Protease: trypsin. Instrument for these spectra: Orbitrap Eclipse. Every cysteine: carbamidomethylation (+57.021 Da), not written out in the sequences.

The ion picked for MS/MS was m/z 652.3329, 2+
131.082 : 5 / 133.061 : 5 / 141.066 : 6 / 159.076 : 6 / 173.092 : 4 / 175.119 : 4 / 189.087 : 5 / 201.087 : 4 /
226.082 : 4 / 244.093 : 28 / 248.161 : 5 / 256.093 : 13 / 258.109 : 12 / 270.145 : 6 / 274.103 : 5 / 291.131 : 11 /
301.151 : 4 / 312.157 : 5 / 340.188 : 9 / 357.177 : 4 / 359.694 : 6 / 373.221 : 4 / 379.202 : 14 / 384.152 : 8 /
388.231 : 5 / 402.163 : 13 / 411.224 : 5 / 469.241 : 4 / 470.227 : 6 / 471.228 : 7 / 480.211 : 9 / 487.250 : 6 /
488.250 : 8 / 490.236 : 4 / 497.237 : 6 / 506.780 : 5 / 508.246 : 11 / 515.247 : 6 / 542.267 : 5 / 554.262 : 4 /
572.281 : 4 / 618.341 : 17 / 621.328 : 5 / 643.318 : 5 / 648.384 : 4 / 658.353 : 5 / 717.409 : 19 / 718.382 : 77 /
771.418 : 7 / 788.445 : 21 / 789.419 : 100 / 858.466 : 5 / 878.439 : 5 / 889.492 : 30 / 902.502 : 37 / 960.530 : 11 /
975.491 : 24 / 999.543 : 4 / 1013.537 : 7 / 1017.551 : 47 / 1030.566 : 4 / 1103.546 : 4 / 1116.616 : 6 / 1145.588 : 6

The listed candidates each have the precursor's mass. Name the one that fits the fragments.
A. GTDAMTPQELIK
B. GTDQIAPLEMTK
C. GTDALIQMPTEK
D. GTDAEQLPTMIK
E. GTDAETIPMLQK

Option: B; peptide: GTDQIAPLEMTK.

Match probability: 99%
Peak assignments: 789.419 -> y7, 718.382 -> y6, 902.502 -> y8, 244.093 -> DQ internal, 379.202 -> y3, 256.093 -> b3-H2O, 402.163 -> b4, 508.246 -> y4, 340.188 -> PLE internal, 384.152 -> b4-H2O, 471.228 -> PLEM internal, 1013.537 -> y9-NH3, 515.247 -> b5, 141.066 -> b2-H2O, 497.237 -> b5-H2O, 1145.588 -> y10, 159.076 -> b2, 487.250 -> a5, 359.694 -> y6^2+, 248.161 -> y2, 131.082 -> a2, 621.328 -> y5, 506.780 -> y9-H2O^2+, 274.103 -> b3, 411.224 -> APLE internal, 357.177 -> DQI internal, 1030.566 -> y9, 490.236 -> y4-H2O
Likely co-fragmented peptide: TSVGATAVMVAAAR (2+, m/z 652.85): 175.119 -> y1, 189.087 -> b2, 388.231 -> y4, 618.341 -> y6, 717.409 -> y7, 788.445 -> y8, 889.492 -> y9, 960.530 -> y10, 1017.551 -> y11, 1116.616 -> y12